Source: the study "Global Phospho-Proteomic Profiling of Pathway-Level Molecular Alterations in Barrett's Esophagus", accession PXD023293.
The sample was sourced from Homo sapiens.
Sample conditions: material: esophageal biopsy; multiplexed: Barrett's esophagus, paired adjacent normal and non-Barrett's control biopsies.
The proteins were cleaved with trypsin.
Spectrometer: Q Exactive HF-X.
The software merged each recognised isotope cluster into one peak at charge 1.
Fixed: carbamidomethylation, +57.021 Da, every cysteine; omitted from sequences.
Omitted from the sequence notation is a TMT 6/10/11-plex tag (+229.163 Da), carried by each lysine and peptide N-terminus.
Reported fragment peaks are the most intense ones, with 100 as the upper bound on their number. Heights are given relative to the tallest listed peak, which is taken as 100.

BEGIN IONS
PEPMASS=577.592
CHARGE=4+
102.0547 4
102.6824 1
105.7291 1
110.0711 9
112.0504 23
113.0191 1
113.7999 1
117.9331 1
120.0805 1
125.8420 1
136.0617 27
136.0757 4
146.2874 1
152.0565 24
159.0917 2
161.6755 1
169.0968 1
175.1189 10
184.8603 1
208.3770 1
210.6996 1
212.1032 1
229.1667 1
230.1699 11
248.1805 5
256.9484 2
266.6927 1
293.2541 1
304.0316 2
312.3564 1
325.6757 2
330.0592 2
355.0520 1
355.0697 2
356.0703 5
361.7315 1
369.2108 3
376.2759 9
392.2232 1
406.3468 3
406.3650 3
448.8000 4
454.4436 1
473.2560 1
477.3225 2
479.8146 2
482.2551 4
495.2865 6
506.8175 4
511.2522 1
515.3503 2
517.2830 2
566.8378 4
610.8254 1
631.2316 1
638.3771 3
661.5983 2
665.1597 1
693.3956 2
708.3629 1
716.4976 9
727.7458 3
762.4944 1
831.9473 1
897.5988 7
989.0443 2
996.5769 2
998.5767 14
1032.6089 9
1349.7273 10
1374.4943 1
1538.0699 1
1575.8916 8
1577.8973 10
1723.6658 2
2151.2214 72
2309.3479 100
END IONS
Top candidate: KGTTADTSELEALKR - highly likely
Calculated mass: 2306.3414 Da; Cleavages seen: 6 of 14; Source protein: Isoform 3 of Formin-1 (FMN1, Q68DA7-3); Location: 415-429; Species: Homo sapiens
Annotation:
mz,ion
230.1699,tag ion
175.1189,y1
1349.7273,b9
1032.6089,b6
716.4976,y4
102.0547,E immonium
638.3771,y9++
515.3503,y2-NH3
479.8146,y6++
266.6927,y2++
831.9473,b12++